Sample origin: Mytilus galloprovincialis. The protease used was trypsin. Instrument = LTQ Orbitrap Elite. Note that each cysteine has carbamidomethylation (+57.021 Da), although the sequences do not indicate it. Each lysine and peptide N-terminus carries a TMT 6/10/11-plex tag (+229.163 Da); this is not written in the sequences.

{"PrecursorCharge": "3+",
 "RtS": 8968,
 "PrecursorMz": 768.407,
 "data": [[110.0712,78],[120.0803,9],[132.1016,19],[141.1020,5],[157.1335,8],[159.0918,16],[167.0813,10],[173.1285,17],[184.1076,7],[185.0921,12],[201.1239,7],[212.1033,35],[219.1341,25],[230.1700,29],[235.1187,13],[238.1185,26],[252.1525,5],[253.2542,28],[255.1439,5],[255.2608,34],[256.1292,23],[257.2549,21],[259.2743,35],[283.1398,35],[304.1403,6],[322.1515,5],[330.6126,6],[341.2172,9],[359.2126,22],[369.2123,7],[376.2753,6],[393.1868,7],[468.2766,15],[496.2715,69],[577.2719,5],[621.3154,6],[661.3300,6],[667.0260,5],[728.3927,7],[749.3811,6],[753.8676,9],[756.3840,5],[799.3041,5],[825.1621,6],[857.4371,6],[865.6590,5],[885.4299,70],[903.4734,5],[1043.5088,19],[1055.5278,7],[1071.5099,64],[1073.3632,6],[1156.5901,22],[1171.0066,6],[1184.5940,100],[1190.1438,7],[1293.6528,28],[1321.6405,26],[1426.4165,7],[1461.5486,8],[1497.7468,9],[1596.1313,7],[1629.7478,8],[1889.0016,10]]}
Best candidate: EHPYEWLHPSAIPNAISI
How sure: secure
Runners-up: none in contention
PTMs: only the fixed ones
Elemental formula: C105[13C]4H160N25[15N]O29
Explained intensity: 70%
Organism: Mytilus galloprovincialis
Observed mass: 2302.199 Da
Order not shown by the fragments: P3-Y4, P9-I16
Marked peaks: 110.07 = immonium H | 132.10 = y1 | 159.09 = immonium W | 167.08 = PS-H2O internal | 184.11 = PN-CO internal | 185.09 = PS internal | 201.12 = y2-H2O | 212.10 = PN internal | 219.13 = y2 | 230.17 = whole tag | 235.12 = HP internal | 238.12 = PSA-H2O internal | 256.13 = PSA internal | 283.14 = PNA internal | 304.14 = HPS-H2O internal | 322.15 = HPS internal | 359.21 = b1 | 369.21 = PSAI internal | 393.19 = HPSA internal | 468.28 = a2 | 496.27 = b2 | 661.33 = b8++ | 728.39 = a4 | 756.38 = b4 | 857.44 = a5 | 885.43 = b5 | 1043.51 = a6 | 1071.51 = b6 | 1184.59 = b7 | 1293.65 = a8 | 1321.64 = b8